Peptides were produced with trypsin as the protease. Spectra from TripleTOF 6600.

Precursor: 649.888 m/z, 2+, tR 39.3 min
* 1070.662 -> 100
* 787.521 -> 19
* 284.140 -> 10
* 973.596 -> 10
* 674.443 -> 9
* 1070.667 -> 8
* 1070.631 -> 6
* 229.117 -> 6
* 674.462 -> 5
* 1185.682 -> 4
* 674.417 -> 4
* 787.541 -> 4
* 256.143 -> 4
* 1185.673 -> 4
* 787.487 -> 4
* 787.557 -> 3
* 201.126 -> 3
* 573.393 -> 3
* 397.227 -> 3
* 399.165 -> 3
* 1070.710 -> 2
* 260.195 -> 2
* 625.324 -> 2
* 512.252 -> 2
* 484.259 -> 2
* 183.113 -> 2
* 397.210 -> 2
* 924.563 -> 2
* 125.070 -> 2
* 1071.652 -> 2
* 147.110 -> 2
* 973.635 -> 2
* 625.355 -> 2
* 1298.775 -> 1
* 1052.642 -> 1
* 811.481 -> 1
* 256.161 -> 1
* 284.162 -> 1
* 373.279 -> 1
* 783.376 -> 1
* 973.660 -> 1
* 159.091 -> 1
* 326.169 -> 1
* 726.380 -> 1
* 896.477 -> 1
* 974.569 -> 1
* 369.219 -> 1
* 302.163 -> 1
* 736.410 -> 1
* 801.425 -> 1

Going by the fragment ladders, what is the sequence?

Since the precursor at m/z 649.888 has charge 2+, its neutral mass is 1297.761 Da.

y series from the C-terminal end, starting value H2O + H+ (19.018):
y1 147.110: +128.092 = K
y2 260.195: +113.085 = L/I
y3 373.279: +113.084 = L/I
y5 573.393: +200.114 = possibly L/I + S, or T + V (order not shown)
y6 674.443: +101.050 = T
y7 787.521: +113.078 = L/I
y8 973.596: +186.075 = W
y9 1070.662: +97.066 = P
y10 1185.682: +115.020 = D
Last y -> MH+ (whole peptide): 113.09 = L/I

From a start of one proton (1.007), the b ions read from the N-terminal end:
b2 229.117: +228.110 = possibly D + L/I, or E + V, or M + P (order not shown)
b3 326.169: +97.052 = P
b4 512.252: +186.083 = W
b5 625.324: +113.072 = L/I
b6 726.380: +101.056 = T

These singly charged ions give only part of the sequence: LDPWLT[gap 200.114]LLK. Leu and Ile weigh the same, so both are written L.

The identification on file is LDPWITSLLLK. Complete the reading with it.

200.114 = SL (calculated 200.116)
Its calculated mass is 1297.765 Da, and the precursor gives 1297.761.

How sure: very high, 99%
Peaks accounted for:
ion	m/z
y9	1070.662
y7	787.521
int. PW	284.140
y8	973.596
y6	674.443
b2	229.117
y10	1185.682
int. PW-CO	256.143
a2	201.126
y5	573.393
int. DPW	399.165
y2	260.195
b5	625.324
b4	512.252
y1	147.110
y9-H2O	1052.642
y3	373.279
Imm-W	159.091
b3	326.169
b6	726.380